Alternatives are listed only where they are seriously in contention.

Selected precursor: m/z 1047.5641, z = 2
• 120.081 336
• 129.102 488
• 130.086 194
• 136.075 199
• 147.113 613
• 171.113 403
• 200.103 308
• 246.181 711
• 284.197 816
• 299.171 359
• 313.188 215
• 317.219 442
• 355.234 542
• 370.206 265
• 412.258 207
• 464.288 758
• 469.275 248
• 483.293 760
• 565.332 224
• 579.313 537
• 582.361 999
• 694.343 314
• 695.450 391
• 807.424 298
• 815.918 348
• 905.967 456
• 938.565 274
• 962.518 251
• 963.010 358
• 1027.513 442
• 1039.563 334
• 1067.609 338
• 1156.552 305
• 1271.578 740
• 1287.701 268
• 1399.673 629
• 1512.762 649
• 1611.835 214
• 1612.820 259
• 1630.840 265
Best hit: VAIAQVLKDEGYIDDFAVK (secure)
Elemental formula: C96H152N22O30
Share of listed intensity explained: 93%
Organism: Burkholderia thailandensis
Order not fixed by the main ion series: V1-A2, G11-Y12
Peak labels:
m/z 120.081: imm F
m/z 129.102: y1-H2O
m/z 130.086: y1-NH3
m/z 136.075: imm Y
m/z 147.113: y1
m/z 171.113: b2
m/z 200.103: internal AQ
m/z 246.181: y2
m/z 284.197: b3
m/z 299.171: internal AQV
m/z 313.188: internal IAQ
m/z 317.219: y3
m/z 355.234: b4
m/z 412.258: internal IAQV
m/z 464.288: y4
m/z 483.293: b5
m/z 565.332: b6-NH3
m/z 579.313: y5
m/z 582.361: b6
m/z 694.343: y6
m/z 695.450: b7
m/z 807.424: y7
m/z 815.918: b15++
m/z 905.967: y16++
m/z 938.565: b9
m/z 962.518: y17++
m/z 1027.513: y9
m/z 1067.609: b10
m/z 1156.552: y10
m/z 1271.578: y11
m/z 1287.701: b12
m/z 1399.673: y12
m/z 1512.762: y13
m/z 1611.835: y14
m/z 1612.820: b15-H2O
m/z 1630.840: b15

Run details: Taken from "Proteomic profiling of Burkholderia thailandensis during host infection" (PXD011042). The study's record names Homo sapiens and Burkholderia thailandensis. The study applies BONCAT labelling (azidonorleucine incorporated through an engineered methionyl-tRNA synthetase, then biotin click chemistry and streptavidin enrichment) to Burkholderia thailandensis. It profiles the bacterial proteome during infection of A549 human lung epithelial cells and compares it with bacterial monoculture in LB. Input lysates and enriched eluates were analysed, with three biological replicates per condition for the quantitative comparison. Recorded for this sample: extract: total lysate (input); fraction: gel band 10. Cleaved with trypsin. MS instrument: Q Exactive.